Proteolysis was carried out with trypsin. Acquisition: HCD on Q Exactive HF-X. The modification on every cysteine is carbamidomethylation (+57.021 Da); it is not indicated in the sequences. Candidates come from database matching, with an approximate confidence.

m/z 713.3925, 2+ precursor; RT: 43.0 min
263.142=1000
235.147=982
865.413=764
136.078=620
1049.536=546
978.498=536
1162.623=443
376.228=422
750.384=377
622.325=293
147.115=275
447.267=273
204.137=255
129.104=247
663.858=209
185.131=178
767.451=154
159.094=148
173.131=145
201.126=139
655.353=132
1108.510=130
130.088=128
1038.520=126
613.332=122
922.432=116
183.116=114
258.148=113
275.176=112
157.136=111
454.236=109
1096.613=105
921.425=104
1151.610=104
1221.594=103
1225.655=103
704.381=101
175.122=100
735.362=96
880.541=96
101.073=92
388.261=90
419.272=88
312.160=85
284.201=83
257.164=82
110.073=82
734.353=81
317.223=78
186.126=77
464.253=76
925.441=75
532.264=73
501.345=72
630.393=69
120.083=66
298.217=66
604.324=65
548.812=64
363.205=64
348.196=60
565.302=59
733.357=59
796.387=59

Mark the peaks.
147.115  y1 +K
275.176  y2 +Q
388.261  y3 +I
501.345  y4 +L
630.393  y5 +E
767.451  y6 +H
880.541  y7 +L
1096.613  y9 +SE
548.812  y9++
1225.655  y10 +E
613.332  y10++
663.858  y11++ +T
201.126  b2 +VT
796.387  b7
925.441  b8 +E
1038.520  b9 +L
1151.610  b10 +I
129.104  y1-H2O
130.088  y1-NH3
257.164  y2-H2O
258.148  y2-NH3
604.324  y10-H2O++
183.116  b2-H2O
312.160  b3-H2O
173.131  a2
704.381  parent-H2O++
101.073  imm Q
110.073  imm H

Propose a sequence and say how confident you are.
VTESELHELIQK, very strong, 99%
Probable second peptide in the scan: YVLAIDQGTTSTR (2+), giving y1 175.122, b2 263.142, y3 363.205, b3 376.228, b4 447.267, y4 464.253, y5 565.302, y6 622.325, y7 750.384, y8 865.413, y9 978.498, y10 1049.536, y11 1162.623